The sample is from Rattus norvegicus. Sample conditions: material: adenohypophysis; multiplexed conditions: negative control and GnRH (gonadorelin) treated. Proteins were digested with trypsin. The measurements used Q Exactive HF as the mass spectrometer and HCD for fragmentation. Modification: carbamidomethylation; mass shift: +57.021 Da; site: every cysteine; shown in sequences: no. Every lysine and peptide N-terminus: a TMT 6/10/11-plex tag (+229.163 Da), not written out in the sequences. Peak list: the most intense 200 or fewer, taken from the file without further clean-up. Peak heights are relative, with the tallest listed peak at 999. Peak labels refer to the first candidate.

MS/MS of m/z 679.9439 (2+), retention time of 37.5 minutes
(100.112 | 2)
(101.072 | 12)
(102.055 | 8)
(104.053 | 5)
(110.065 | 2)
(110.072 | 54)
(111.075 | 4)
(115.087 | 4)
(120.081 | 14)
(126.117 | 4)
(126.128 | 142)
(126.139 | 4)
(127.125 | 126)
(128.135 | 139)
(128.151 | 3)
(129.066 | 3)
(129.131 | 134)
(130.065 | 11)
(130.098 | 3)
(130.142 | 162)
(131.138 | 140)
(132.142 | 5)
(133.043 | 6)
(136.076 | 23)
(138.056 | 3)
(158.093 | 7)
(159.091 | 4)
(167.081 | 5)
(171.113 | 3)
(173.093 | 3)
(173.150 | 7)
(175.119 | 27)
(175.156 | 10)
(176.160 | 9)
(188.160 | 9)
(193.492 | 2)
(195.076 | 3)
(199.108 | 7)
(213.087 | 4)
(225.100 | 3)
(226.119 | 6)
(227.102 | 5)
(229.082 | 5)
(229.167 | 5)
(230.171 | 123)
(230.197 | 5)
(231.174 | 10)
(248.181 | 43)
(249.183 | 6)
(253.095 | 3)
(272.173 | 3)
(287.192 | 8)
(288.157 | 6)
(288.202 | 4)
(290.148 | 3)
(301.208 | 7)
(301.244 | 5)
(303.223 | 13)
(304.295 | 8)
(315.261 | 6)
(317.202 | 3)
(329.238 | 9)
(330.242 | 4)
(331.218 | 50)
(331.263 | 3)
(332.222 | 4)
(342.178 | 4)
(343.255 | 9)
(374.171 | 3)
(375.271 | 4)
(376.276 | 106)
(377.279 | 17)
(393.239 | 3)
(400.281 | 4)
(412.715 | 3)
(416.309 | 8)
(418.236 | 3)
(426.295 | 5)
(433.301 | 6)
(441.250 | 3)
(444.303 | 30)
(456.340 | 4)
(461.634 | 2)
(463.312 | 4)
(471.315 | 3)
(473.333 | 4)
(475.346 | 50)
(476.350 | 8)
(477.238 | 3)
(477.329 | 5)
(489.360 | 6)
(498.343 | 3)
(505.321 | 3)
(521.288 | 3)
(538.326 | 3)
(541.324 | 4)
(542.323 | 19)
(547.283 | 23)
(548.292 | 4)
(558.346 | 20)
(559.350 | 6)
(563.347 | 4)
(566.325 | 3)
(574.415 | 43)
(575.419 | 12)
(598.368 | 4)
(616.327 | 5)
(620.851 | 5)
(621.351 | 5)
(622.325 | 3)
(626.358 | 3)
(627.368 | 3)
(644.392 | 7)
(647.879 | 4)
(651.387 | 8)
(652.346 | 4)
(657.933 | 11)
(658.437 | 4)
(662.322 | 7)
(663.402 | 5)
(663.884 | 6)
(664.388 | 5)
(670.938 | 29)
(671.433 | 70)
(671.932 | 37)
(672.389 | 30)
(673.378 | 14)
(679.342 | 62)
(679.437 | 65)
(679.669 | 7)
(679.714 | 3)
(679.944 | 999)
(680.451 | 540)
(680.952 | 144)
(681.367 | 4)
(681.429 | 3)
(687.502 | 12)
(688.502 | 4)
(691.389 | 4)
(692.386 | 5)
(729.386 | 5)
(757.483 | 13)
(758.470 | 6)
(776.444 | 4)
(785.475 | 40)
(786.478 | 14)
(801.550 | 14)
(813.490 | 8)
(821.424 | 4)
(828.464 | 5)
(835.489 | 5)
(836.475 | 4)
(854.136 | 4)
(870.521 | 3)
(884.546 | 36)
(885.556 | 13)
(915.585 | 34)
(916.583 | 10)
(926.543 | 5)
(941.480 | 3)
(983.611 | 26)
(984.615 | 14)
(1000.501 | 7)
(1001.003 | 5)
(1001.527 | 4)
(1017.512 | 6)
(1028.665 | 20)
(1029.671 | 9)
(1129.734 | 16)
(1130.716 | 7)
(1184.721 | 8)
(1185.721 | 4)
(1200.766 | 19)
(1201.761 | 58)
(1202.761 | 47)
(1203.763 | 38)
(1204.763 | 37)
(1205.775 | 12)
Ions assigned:
- y1, 376.276
- y2, 475.346
- y3, 574.415
- y4, 687.502
- y6, 915.585
- y7, 1028.665
- b1, 331.218
- b2, 444.303
- b3, 558.346
- b4, 672.389
- b5, 785.475
- b6, 884.546
- b7, 983.611
- b2-H2O, 426.295
- b3-NH3, 541.324
- a1, 303.223
- a2, 416.309
- a4, 644.392
- a5, 757.483
- prec-H2O^2, 670.938
- prec-NH3^2, 671.433
- prec^2, 679.944
- INN internal, 342.178
- NNIV internal, 441.250
- tag ion, 230.171
- reporter, 126.117
- reporter, 126.128
- reporter, 127.125
- reporter, 128.135
- reporter, 129.131
- reporter, 130.142
- reporter, 131.138
- reporter M+1, 132.142
- tag ion M+1, 231.174
- b1 M+1, 332.222
- y1 M+1, 377.279
- y2 M+1, 476.350
- b3 M+1, 559.350
- y3 M+1, 575.419
- prec-NH3^2 M+1, 671.932
- prec^2 M+1, 680.451
- prec^2 M+2, 680.952
- y4 M+1, 688.502
- b5 M+1, 786.478
- b6 M+1, 885.556
- y6 M+1, 916.583
- b7 M+1, 984.615
- y7 M+1, 1029.671
Leading candidate: TINNIVVK (confidence 99%)
PTMs: only the fixed ones
Precursor mass error: +2.5 ppm
Cleavages seen: 7 of 7
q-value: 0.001
Protein's organism: Rattus norvegicus
Order taken from the database: none